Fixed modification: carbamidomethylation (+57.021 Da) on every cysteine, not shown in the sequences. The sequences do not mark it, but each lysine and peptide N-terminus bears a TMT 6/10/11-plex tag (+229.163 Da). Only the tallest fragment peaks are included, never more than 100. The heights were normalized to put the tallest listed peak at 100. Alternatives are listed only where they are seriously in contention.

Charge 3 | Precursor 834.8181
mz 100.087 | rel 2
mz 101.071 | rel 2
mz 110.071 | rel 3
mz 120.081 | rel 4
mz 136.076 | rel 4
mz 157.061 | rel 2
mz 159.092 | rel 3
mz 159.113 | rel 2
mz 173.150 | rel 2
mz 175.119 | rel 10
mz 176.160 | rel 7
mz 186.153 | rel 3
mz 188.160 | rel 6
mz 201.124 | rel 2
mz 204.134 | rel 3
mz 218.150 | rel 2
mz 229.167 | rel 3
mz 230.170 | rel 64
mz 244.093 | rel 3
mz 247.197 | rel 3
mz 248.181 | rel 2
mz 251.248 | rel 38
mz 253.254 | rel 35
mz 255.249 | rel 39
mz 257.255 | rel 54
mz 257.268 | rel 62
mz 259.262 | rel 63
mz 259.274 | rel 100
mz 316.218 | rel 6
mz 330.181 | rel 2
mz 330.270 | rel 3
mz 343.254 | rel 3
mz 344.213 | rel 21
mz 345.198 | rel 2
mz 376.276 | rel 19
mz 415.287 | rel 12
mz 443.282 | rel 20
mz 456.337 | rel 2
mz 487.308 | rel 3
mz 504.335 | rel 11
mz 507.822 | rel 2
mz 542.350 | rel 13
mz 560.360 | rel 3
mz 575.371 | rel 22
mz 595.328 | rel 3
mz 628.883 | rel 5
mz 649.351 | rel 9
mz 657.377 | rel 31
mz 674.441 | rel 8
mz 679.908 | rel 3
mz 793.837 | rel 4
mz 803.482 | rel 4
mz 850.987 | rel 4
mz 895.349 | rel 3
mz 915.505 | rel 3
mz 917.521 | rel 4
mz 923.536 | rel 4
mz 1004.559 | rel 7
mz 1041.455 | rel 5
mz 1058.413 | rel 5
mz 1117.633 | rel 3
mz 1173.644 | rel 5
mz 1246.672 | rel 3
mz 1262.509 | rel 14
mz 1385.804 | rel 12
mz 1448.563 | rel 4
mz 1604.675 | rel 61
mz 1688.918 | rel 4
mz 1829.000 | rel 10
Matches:
- NVVN(deam)KLEEISNEVAQK: 99%
Modifications: deamidation on N4 | Theoretical neutral mass: 2501.4310 Da | Cleavages seen: 14 of 15 | From protein: Vitellogenin (MGAL_10B083961, A0A8B6F3S5) | Residues: 1673-1688 | Measured neutral mass: 2501.432 Da | Residues the ladder does not order: L6-E7
Matched peaks:
101.071: imm(Q)
230.170: cleaved tag
316.218: a1+
344.213: b1+
376.276: y1+
415.287: a2+
443.282: b2+
487.308: y2-NH3+
504.335: y2+
507.822: b5++
542.350: b3+
575.371: y3+
628.883: b7++
657.377: b4+
674.441: y4+
803.482: y5+
917.521: y6+
923.536: y12++
1004.559: y7+
1117.633: y8+
1385.804: b8+
1829.000: b12+

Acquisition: The sample material stems from Mytilus galloprovincialis. Sample details: material: oocytes; multiplexed conditions: seawater control, DMSO 1.5 M, ethylene glycol 1.5 M, each cryoprotectant with flash freezing or monitored slow freezing; fraction: 4. Digestion: trypsin. Acquisition instrument: LTQ Orbitrap Elite.